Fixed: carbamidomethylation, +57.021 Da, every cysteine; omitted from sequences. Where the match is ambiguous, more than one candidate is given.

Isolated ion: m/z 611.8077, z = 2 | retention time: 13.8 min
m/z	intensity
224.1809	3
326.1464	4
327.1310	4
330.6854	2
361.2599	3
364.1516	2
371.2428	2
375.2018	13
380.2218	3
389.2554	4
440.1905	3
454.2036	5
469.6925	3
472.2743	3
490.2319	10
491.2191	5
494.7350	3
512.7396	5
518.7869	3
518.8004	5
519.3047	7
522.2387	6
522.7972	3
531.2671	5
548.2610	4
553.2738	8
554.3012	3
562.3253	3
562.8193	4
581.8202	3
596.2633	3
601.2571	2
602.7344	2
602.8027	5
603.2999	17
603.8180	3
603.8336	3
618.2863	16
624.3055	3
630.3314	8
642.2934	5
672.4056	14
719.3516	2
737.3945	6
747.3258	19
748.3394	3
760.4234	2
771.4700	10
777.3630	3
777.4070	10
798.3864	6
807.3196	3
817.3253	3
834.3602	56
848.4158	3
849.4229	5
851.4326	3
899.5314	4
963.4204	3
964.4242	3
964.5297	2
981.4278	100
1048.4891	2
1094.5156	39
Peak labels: 981.4278: y8; 834.3602: y7; 1094.5156: y9; 747.3258: y6; 603.2999: precursor-17(2+); 618.2863: y5; 375.2018: y3; 490.2319: y4; 602.8027: precursor-18(2+); 491.2191: y8(2+); 389.2554: b3; 848.4158: b7; 964.4242: y8-18 M+1; 361.2599: a3; 963.4204: y8-18; 817.3253: y7-17; 1048.4891: b9; 601.2571: y5-17; 371.2428: b3-18; 364.1516: internal FSE
Ranking:
- KIFSEQDAER [very high, 99%]
Modified residues: none
Calculated monoisotopic mass: 1221.5990 Da
Error: +1.5 ppm
Cleavages seen: 8 of 9

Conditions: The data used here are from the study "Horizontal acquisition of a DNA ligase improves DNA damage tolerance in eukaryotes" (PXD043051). The sample was taken from Adineta vaga. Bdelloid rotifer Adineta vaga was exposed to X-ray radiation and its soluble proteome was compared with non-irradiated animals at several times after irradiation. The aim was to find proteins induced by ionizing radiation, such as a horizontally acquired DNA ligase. The sample: material: whole animal soluble protein extract. The protein sample was treated with trypsin for digestion. Data were collected on timsTOF Pro.